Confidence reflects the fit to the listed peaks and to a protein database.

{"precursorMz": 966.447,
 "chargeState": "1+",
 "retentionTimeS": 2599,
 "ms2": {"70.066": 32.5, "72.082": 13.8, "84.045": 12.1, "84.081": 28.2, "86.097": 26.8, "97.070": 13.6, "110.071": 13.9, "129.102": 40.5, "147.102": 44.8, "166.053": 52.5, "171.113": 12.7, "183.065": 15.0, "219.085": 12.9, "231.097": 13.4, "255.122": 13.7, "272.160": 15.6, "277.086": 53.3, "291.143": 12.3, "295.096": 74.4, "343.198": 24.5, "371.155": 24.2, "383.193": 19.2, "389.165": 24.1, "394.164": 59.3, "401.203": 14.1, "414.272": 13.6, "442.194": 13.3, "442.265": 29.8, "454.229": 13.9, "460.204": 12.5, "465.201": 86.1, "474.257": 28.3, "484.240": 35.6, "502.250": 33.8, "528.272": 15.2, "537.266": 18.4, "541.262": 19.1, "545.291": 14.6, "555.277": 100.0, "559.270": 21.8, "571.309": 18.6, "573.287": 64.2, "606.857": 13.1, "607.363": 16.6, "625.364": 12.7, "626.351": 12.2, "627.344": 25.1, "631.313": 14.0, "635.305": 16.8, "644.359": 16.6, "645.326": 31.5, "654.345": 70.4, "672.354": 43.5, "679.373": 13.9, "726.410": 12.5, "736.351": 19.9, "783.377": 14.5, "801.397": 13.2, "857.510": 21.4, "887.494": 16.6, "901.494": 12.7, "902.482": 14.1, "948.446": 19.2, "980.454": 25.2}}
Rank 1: TETGIAVEM(ox), low; or TETGLAVEM(ox), low
Leucine and isoleucine cannot be told apart here.
Fragment ions (first sequence): 555.277 = b6-H2O, 465.201 = y4, 295.096 = y2, 654.345 = b7-H2O, 573.287 = b6, 394.164 = y3, 277.086 = y2-H2O, 166.053 = y1, 672.354 = b7, 484.240 = b5-H2O, 502.250 = b5, 474.257 = a5, 86.097 = L/I immonium, 343.198 = int. TGIA, 371.155 = b4-H2O, 389.165 = b4, 736.351 = y7, 571.309 = y6-CH4SO, 635.305 = y6, 644.359 = a7, 272.160 = int. TGI, 545.291 = a6, 401.203 = y4-CH4SO, 72.082 = V immonium, 231.097 = b2, 801.397 = b8, 171.113 = int. GI, 84.045 = E-H2O immonium

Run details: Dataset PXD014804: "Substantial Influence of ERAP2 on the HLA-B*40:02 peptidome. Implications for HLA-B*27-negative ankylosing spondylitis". Species of origin: Homo sapiens. Experimental condition: strain: HMy2.C1R transfected with HLA-B*40:02; material: B lymphoblastoid cells; extract: HLA class I-bound peptides (W6/32 immunoaffinity, acid elution). The peptides went into the measurement without being digested by a protease. Instrument: Q Exactive; fragmentation: HCD.